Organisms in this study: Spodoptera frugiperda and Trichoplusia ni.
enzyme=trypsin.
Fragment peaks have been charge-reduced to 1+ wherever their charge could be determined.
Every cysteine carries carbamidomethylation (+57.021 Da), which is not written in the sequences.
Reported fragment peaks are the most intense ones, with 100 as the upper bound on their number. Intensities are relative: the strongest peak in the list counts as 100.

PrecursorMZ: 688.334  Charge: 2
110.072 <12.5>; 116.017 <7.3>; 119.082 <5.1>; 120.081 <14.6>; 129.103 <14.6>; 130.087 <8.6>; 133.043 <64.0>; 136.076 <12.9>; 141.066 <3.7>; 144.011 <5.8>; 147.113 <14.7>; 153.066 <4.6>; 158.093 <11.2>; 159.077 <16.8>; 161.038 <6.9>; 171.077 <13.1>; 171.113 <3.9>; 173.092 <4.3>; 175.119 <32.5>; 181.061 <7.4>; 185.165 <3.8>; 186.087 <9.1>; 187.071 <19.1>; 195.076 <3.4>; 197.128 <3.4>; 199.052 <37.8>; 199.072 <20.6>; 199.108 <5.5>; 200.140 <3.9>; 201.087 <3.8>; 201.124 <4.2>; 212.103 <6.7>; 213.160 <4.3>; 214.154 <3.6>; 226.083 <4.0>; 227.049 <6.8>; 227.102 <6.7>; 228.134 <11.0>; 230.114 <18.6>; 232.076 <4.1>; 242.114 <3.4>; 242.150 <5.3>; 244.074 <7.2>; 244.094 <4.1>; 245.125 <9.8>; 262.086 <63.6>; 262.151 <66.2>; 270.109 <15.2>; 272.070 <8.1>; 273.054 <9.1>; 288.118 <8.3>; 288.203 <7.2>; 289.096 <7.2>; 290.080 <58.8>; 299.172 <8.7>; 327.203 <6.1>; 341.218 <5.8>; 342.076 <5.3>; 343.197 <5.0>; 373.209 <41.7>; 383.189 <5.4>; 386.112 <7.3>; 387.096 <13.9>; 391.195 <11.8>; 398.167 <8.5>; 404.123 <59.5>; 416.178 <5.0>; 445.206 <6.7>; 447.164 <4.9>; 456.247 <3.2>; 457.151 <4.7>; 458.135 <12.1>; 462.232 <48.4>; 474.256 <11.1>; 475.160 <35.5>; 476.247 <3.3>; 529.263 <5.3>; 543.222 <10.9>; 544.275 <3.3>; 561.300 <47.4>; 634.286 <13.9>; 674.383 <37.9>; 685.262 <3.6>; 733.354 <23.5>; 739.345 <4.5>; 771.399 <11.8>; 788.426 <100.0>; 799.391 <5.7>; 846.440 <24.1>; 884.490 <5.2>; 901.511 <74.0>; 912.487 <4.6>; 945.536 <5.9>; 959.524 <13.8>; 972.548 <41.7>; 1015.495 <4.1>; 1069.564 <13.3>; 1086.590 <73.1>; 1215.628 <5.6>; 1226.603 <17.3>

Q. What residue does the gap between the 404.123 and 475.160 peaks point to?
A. Gap: 71.037 | Match: alanine (A) | Residue mass: 71.037

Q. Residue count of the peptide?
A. 12 residues in total.

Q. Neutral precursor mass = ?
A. Computed: 1374.653 Da. Method: (m/z − 1.00728) × 2.

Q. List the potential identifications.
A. CENALNLVAESR
Confidence: 99%

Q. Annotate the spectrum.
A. y7+ at 788.426, y8+ at 901.511, y10+ at 1086.590, y2+ at 262.151, a1+ at 133.043, a2+ at 262.086, b3+ at 404.123, b2+ at 290.080, y4+ at 462.232, y5+ at 561.300, y9+ at 972.548, y6+ at 674.383, b4+ at 475.160, y1+ at 175.119, internal AES-H2O at 270.109, b3-NH3+ at 387.096, y10-NH3+ at 1069.564, b4-NH3+ at 458.135, y7-NH3+ at 771.399, y3+ at 391.195, y1-NH3+ at 158.093, internal LN at 228.134, y2-NH3+ at 245.125, internal NA at 186.087, internal NAL at 299.172, internal AES at 288.118, b2-H2O+ at 272.070, b3-H2O+ at 386.112, y4-NH3+ at 445.206, internal NLV at 327.203, internal LNL at 341.218, y11+ at 1215.628, y8-NH3+ at 884.490, a4+ at 447.164, b4-H2O+ at 457.151, internal LV at 213.160, internal AE-CO at 173.092, internal EN at 244.094, internal EN-H2O at 226.083, internal VA at 171.113, internal LN-CO at 200.140, internal AE at 201.087, internal LV-CO at 185.165, b6-NH3+ at 685.262, y5-NH3+ at 544.275

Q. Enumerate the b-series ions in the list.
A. b2, b3 and b4.

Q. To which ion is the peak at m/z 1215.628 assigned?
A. The ion at m/z 1215.628 is y11+, corresponding to the last 11 residues (ENALNLVAESR), charge 1+.

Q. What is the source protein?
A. SFRICE_018641 (LOC118278695, A0A2H1X2L2, Spodoptera frugiperda), residues 12 to 23.

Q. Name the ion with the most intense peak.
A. m/z 788.426 corresponds to y7+, i.e. the last 7 residues (NLVAESR), charge 1+.